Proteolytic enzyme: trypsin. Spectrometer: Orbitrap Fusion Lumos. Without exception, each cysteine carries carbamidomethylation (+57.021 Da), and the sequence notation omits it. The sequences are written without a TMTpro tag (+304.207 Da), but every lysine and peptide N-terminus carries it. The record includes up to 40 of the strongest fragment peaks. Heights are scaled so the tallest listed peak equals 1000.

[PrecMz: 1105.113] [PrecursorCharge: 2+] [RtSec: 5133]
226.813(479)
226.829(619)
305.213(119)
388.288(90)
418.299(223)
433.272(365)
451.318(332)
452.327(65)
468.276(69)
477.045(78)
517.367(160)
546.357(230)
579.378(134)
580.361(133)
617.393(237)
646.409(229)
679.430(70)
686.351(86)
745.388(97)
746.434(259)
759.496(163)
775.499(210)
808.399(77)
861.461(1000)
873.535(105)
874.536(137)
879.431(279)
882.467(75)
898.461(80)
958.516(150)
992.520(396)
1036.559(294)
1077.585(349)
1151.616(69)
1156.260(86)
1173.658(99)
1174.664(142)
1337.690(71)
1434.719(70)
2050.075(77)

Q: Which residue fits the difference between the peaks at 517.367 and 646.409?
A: gap=129.042; residue=glutamate (E); residue mass=129.043

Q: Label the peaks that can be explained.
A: {"y1 +K": 451.318, "y2 +E": 580.361, "y3 +V": 679.430, "y6 +PEM": 1036.559, "b1 +I": 418.299, "b2 +V": 517.367, "b3 +E": 646.409, "b4 +L": 759.496, "b5 +N": 873.535, "b7 +WN": 1173.658, "whole tag": 305.213, "b7 13C": 1174.664}

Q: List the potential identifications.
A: IVELNWNPEMVEK (0.99)

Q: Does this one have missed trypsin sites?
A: The peptide contains none.